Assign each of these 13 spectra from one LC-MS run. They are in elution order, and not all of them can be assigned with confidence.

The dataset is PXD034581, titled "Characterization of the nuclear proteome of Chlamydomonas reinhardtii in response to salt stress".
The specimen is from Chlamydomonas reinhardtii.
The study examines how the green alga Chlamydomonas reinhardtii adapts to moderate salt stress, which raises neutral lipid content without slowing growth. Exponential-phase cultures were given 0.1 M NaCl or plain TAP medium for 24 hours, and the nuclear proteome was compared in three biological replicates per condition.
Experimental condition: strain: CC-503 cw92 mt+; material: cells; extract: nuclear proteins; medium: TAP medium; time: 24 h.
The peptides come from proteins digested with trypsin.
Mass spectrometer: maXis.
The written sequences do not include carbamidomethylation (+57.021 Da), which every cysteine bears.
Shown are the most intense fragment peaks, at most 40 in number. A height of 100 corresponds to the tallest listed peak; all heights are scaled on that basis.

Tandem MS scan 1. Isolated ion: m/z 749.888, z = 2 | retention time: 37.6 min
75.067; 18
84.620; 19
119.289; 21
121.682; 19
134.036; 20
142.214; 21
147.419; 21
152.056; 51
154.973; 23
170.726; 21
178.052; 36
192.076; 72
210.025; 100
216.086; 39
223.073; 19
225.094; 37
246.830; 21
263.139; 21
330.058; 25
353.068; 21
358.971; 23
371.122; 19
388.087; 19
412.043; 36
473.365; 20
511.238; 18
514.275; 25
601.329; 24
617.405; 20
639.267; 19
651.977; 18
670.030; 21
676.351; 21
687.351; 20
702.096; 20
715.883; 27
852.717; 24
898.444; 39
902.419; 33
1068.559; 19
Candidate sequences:
1) APVYVAQQQPQGGR - very weak
Neutral mass: 1497.761 Da
Labelled peaks:
y5 514.275
b6 601.329
y8 898.444
y10 1068.559

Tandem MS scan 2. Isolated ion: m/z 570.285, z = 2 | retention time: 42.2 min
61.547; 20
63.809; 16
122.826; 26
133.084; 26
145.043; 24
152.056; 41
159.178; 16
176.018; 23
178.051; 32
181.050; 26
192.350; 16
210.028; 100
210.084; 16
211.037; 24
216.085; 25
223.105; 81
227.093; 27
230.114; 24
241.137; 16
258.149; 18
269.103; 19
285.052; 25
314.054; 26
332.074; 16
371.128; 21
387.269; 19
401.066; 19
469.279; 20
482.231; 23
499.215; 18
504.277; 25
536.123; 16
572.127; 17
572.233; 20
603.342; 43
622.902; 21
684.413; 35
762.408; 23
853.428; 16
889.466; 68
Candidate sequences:
1) SYGASAVEISR - weak
Neutral mass: 1138.555 Da
Labelled peaks:
a2 223.105
y4 504.277
y5 603.342
y9 889.466

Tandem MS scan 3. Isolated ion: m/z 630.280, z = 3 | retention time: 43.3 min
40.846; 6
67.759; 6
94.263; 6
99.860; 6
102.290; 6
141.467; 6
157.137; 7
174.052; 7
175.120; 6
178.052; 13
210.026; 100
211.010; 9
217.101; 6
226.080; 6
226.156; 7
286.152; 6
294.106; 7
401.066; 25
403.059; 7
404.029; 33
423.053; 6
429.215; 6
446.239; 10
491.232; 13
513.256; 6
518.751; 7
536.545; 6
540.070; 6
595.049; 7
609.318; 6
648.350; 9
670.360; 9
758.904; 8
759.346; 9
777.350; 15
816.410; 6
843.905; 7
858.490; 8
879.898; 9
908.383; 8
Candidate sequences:
1) MADLERQHMEAMEAAR - moderate
Neutral mass: 1887.818 Da
Labelled peaks:
y1 175.120
y4-17 429.215
y4 446.239
b8^2+ 491.232
y7-18 759.346
y7 777.350
y14^2+ 843.905
y8 908.383

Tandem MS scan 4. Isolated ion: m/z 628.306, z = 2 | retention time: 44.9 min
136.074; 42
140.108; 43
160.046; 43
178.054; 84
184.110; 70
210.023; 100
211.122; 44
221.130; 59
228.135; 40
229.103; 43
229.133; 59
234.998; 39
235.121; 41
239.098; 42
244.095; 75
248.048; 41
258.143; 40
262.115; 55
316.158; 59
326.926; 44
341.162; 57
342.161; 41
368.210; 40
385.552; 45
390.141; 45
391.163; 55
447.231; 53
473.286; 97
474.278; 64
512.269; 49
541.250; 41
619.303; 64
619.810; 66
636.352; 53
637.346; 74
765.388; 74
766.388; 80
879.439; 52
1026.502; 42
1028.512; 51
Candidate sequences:
1) QTFNEYVQAR - strong
Share of listed intensity explained: 27%; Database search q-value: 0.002; Neutral mass: 1254.597 Da
Labelled peaks:
Imm-Y 136.074
y2-17 229.133
internal-FNE 391.163
y4 473.286
precursor-18^2+ 619.303
precursor-18^2+ M+1 619.810
y5 636.352
y6 765.388
y7 879.439
y8 1026.502

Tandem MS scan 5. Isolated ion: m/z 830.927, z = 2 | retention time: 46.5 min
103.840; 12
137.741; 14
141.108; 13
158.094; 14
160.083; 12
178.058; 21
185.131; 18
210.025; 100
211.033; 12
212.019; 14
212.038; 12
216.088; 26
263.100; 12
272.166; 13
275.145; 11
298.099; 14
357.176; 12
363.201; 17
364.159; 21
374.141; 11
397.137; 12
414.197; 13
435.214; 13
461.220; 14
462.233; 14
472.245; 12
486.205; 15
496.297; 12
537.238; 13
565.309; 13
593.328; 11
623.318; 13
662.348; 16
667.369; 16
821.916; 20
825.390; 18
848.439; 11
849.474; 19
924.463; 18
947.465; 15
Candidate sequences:
1) AKTGNLEAVDALDTSR - weak
Neutral mass: 1659.839 Da
Labelled peaks:
y1-17 158.094
y3 363.201
b5 472.245
y6 662.348
precursor-18^2+ 821.916
y9 947.465

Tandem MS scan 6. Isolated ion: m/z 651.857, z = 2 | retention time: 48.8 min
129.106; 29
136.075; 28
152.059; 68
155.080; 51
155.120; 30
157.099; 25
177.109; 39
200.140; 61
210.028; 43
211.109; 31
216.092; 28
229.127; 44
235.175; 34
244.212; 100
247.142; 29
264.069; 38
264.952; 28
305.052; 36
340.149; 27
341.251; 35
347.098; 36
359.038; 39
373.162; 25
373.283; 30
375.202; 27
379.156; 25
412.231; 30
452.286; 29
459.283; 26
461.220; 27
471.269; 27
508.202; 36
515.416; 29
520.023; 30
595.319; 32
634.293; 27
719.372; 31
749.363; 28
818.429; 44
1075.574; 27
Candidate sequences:
1) NLEKVCADLIK - weak
Neutral mass: 1301.699 Da
Labelled peaks:
a2 200.140
b2-17 211.109
b3-17 340.149
y3 373.283
y6 719.372
y7 818.429
y9 1075.574

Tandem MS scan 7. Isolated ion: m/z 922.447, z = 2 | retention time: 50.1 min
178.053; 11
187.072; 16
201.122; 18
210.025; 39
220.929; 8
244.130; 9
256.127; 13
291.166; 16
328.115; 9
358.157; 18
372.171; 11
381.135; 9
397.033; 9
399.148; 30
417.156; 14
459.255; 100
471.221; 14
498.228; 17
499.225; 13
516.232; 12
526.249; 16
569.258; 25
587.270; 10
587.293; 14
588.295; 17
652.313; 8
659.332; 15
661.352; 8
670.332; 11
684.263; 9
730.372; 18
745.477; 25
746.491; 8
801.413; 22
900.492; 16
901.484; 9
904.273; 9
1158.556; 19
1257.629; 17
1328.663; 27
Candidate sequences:
1) ADETVAVEEVAAAEPASGK - very strong
Share of listed intensity explained: 64%; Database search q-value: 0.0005; Neutral mass: 1842.879 Da
Labelled peaks:
b2 187.072
internal-TV 201.122
internal-PAS 256.127
y3 291.166
internal-VEE 358.157
b4-18 399.148
b4 417.156
y5 459.255
b5-18 498.228
b5 516.232
b6-18 569.258
b6 587.270
y6 588.295
y7 659.332
y8 730.372
y9 801.413
y10 900.492
y12 1158.556
y13 1257.629
y14 1328.663

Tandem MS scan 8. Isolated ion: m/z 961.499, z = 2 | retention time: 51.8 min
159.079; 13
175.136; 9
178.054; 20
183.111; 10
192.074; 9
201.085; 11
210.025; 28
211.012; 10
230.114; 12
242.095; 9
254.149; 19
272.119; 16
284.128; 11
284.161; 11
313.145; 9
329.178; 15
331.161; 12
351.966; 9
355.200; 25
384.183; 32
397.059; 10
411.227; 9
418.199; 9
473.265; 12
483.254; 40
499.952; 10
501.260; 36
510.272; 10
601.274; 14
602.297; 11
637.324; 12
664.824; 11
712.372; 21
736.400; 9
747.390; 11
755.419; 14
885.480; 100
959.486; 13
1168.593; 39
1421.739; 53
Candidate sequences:
1) TGAVTAPGVPADPVATVQDR - strong
Share of listed intensity explained: 48%; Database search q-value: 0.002; Neutral mass: 1920.983 Da
Labelled peaks:
b2 159.079
b3 230.114
internal-PGV 254.149
b4 329.178
y3 418.199
b6-18 483.254
b6 501.260
b8-18 637.324
b9-18 736.400
y8 885.480
y11 1168.593
y14 1421.739

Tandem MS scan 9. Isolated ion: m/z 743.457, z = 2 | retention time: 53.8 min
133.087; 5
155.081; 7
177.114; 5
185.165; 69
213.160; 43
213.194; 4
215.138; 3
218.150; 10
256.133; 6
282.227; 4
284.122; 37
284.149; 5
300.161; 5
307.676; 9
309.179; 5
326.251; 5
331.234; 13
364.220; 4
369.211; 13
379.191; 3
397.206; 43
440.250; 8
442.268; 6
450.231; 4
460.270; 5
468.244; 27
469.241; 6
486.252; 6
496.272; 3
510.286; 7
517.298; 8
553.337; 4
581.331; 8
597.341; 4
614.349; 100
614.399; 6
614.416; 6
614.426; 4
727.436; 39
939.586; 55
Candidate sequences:
1) IQQLNAVLFKLAK - very weak
Neutral mass: 1484.899 Da
Labelled peaks:
y2 218.150
y3 331.234
b5 597.341

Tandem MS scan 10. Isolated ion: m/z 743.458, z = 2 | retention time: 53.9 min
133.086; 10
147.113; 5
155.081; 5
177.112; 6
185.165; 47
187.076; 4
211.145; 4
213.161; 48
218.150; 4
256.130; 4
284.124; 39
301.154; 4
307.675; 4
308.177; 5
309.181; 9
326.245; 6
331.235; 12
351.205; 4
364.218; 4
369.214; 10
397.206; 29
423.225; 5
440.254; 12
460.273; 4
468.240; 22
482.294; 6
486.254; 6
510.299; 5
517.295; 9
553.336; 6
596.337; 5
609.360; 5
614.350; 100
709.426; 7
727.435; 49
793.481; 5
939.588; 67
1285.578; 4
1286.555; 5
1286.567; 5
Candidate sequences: no reliable match
Neutral mass: 1484.901 Da

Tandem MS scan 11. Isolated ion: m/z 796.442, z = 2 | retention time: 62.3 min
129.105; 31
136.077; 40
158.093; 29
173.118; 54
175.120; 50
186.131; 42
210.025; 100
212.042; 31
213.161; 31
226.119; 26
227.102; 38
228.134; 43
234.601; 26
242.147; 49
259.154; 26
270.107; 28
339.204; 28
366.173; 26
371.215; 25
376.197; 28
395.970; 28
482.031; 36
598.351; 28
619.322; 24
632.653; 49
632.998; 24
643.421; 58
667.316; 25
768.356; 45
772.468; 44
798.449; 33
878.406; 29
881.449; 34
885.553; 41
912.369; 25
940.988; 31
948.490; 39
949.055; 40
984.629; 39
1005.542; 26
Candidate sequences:
1) AGLLKDLITSYGAGGR - strong
Share of listed intensity explained: 22%; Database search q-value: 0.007; Neutral mass: 1590.869 Da
Labelled peaks:
Imm-Y 136.077
y1-17 158.093
y1 175.120
b3 242.147
b6 598.351
y12^2+ 619.322
y7 667.316
y8 768.356
y9 881.449

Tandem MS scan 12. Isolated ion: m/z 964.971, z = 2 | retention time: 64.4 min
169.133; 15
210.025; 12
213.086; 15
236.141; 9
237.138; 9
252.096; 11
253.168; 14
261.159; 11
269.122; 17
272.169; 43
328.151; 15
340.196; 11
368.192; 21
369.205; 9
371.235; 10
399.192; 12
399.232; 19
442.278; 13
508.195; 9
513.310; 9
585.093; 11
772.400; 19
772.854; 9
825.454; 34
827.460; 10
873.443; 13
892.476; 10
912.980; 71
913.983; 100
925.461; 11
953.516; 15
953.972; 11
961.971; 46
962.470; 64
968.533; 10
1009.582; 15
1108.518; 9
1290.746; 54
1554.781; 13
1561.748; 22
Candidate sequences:
1) NGPVPDVAASVSQCLGAMR - very weak
Neutral mass: 1927.927 Da
Labelled peaks:
b3-17 252.096
b3 269.122
a4 340.196
b4 368.192
y15-17^2+ 772.854
y10 1108.518
y15 1561.748

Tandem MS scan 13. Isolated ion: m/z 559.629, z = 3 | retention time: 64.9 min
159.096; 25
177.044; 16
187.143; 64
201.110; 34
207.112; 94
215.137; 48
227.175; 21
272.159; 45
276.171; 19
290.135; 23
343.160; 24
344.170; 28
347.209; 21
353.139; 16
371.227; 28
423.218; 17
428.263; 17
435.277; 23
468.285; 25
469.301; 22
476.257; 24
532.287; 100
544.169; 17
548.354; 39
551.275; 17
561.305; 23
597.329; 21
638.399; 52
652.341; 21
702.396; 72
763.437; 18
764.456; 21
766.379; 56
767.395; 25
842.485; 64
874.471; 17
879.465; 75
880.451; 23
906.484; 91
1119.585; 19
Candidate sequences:
1) MWKIPEESQLIFR - moderate
Neutral mass: 1675.865 Da
Labelled peaks:
a2 290.135
y3 435.277
y4 548.354
y9-17^2+ 551.275
y6 763.437
b6-18 767.395
y7-18 874.471